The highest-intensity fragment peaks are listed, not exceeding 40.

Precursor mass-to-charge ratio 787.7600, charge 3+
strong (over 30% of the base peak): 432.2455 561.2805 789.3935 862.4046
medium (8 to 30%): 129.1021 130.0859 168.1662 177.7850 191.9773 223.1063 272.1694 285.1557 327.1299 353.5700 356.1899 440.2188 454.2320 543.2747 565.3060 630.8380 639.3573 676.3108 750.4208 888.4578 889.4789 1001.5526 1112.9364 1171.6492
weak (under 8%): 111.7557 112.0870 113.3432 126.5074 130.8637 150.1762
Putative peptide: VPRPDGKPDN[+0.9840]LGLLVLDEPSTK (likely, 75%) / VPRPDGKPDNLGLLVLDEPSTK at M+1 (long shot, 15%)
Protein's organism: Homo sapiens
Neutral mass: 2360.258 Da
Fragment annotation for the first candidate:
432.2455 → y4
561.2805 → y5
676.3108 → y6
789.3935 → y7
888.4578 → y8
1001.5526 → y9
1171.6492 → y11
565.3060 → b5
750.4208 → b7
129.1021 → y1-H2O
130.0859 → y1-NH3
543.2747 → y5-H2O
112.0870 → immonium R-NH3

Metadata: This one is from Homo sapiens. Protein cleavage by trypsin. Fragmentation technique: HCD.